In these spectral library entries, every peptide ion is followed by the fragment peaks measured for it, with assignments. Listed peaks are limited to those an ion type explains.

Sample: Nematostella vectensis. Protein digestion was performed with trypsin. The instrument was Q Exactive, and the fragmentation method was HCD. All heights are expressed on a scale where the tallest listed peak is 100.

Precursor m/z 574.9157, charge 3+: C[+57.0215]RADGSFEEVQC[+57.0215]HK
120.08 100 immonium F
129.10 49 y1-H2O
133.04 33 a1
147.11 14 y1
266.16 12 y2-H2O
284.17 14 y2
444.20 19 y3
503.21 12 b4
554.25 13 y4-H2O
555.24 15 y4-NH3
572.26 20 y4
629.25 25 b6-H2O
647.26 65 b6
671.33 30 y5
794.32 36 b7
800.37 26 y6
923.37 33 b8
929.42 18 y7
1052.41 18 b9
Match confidence: 99%

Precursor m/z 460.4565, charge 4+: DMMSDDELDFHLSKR
175.12 73 y1
201.12 28 int(LS)
219.08 100 a2
229.12 23 int(LD)
245.08 15 int(DE)
247.07 60 b2
285.13 22 int(FH)
320.70 61 y5 2+
390.25 46 y3
394.23 56 y6 2+
400.16 16 int(DFH)
449.13 16 int(MSDD)
451.75 75 y7 2+
503.33 65 y4
508.29 63 y8 2+
563.80 24 y9-H2O 2+
630.32 18 y10 2+
640.39 39 y5
731.35 27 y12 2+
787.46 17 y6
Match confidence: 99%

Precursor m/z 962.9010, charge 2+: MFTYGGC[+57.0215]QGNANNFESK
136.08 16 immonium Y
147.11 14 y1
216.13 8 y2-H2O
231.11 7 int(FT-H2O)
234.14 52 y2
237.12 37 int(TY-CO)
249.12 14 int(FT)
251.12 100 a2
265.12 12 int(TY)
275.08 9 int(GGC[+57.0215])
278.11 6 int(YGG)
279.12 69 b2
289.10 6 int(C[+57.0215]Q)
304.13 7 int(TYG-H2O)
322.14 9 int(TYG)
345.18 30 y3-H2O
362.15 63 b3-H2O
363.19 21 y3
380.16 59 b3
510.26 25 y4
525.22 8 b4-H2O
582.24 6 b5-H2O
607.27 7 y5-NH3
624.30 30 y5
721.31 9 y6-NH3
738.34 37 y6
773.33 10 y14 2+
809.38 31 y7
923.42 14 y8
980.44 57 y9
1091.48 21 y10-NH3
1108.49 16 y10
1268.53 17 y11
1325.55 25 y12
1365.54 20 y13-NH3
1382.58 70 y13
1545.63 24 y14
1646.69 12 y15
Match confidence: 99%

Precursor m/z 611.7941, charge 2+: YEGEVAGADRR
102.06 4 immonium E
112.09 15 immonium R-NH3
136.08 51 immonium Y
175.12 60 y1
187.07 5 int(EG)
265.12 38 a2
286.14 11 int(GEV)
293.11 36 b2
313.21 18 y2-H2O
314.19 7 y2-NH3
331.22 100 y2
350.14 14 b3
372.71 31 y7 2+
451.18 6 a4
465.74 72 y9 2+
479.18 13 b4
530.26 13 y10 2+
557.28 11 y5-NH3
574.30 4 y5
578.25 7 b5
602.79 15 precursor-H2O 2+
603.28 29 precursor-NH3 2+
627.33 8 y6-H2O
628.32 14 y6-NH3
645.34 8 y6
727.39 8 y7-NH3
744.41 6 y7
892.37 18 b9
913.45 15 y9-NH3
1048.47 9 b10
Match confidence: 99%